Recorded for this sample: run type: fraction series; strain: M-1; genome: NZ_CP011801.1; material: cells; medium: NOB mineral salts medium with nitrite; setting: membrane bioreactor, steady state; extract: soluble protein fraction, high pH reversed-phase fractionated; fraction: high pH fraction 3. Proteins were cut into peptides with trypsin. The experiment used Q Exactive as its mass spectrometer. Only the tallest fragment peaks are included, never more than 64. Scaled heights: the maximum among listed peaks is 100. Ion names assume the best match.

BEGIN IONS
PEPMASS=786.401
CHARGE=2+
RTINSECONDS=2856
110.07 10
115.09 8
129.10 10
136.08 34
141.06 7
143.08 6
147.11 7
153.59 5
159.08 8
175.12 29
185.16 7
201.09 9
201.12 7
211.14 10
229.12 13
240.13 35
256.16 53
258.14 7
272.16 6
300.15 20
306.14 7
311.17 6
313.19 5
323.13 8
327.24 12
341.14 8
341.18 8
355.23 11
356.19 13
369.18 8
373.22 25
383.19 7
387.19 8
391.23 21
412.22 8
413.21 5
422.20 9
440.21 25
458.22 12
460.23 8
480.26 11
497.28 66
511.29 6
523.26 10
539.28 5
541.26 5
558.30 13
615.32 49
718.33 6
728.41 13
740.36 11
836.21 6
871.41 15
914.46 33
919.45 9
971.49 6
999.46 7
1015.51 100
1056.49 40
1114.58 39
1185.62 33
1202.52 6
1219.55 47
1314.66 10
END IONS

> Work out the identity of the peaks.
175.12 is y1, 373.22 is y3, 558.30 is y5, 615.32 is y6, 728.41 is y7, 914.46 is y9, 1015.51 is y10, 1114.58 is y11, 1185.62 is y12, 1314.66 is y13, 159.08 is b2, 258.14 is b3, 387.19 is b4, 458.22 is b5, 356.19 is y3-NH3, 141.06 is b2-H2O, 240.13 is b3-H2O, 369.18 is b4-H2O, 440.21 is b5-H2O, 539.28 is b6-H2O, 201.09 is internal EA, 201.12 is internal TV, 229.12 is internal VE, 272.16 is internal AVT, 300.15 is internal VEA

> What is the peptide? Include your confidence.
  GTVEAVTEGLGGQPTR (prob. 0.99)
Probable second peptide in the scan: AALVYGQMNEPPGAR (2+, m/z 787.39): 143.08 is b2, 256.16 is b3, 355.23 is b4, 497.28 is y5, 740.36 is y7, 871.41 is y8, 999.46 is y9, 1056.49 is y10, 1219.55 is y11